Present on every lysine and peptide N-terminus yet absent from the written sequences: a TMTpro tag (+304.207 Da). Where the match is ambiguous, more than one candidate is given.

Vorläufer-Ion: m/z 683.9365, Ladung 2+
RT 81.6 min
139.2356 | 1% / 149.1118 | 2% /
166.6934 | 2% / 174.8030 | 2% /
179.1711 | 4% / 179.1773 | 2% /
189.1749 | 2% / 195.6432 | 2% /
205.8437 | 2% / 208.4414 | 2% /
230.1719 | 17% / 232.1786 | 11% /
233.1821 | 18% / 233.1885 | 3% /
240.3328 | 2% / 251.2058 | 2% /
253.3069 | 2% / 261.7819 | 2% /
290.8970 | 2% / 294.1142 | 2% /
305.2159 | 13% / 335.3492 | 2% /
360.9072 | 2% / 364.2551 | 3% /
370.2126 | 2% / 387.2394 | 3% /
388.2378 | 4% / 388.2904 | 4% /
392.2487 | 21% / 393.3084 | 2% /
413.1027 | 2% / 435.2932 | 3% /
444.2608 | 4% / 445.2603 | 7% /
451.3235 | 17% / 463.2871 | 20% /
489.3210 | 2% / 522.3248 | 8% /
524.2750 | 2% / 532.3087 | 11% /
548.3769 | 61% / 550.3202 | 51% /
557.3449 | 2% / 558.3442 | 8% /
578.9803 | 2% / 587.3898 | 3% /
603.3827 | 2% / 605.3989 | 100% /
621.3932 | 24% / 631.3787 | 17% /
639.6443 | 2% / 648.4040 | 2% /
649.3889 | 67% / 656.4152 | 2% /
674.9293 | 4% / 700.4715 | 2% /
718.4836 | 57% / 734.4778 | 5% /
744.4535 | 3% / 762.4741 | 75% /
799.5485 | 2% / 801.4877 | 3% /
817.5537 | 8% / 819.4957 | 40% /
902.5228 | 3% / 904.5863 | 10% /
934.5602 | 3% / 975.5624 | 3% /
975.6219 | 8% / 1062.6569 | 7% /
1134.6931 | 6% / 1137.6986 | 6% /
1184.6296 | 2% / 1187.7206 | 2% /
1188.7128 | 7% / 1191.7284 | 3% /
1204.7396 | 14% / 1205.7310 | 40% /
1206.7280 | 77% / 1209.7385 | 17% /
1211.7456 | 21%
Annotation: cleaved tag 305.22, a1 364.26, b1 392.25, a2 435.29, y1 451.32, b2 463.29, a3 522.32, b3-H2O 532.31, y2 548.38, b3 550.32, y3-H2O 587.39, y3 605.40, a4 621.39, b4-H2O 631.38, b4 649.39, precursor-H2O²⁺ 674.93, y4-H2O 700.47, y4 718.48, a5 734.48, b5 762.47, b6-H2O 801.49, y5 817.55, b6 819.50, y6 904.59, y7 975.62
Best match: SASVLGPK (99%)
Modified residues: only the fixed ones; Monoisotopic mass: 1365.8477 Da; Bond coverage: 7 of 7; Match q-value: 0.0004; Protein match: Voltage-dependent P/Q-type calcium channel subunit alpha-1A (Cacna1a, P97445); Location: 2076-2083; Residues the ladder does not order: none

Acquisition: Taxon: Mus musculus. The sample: run type: fraction series; material: hippocampus; fraction: 7. Digestion: trypsin. How were the spectra acquired? On Orbitrap Exploris 480, using HCD.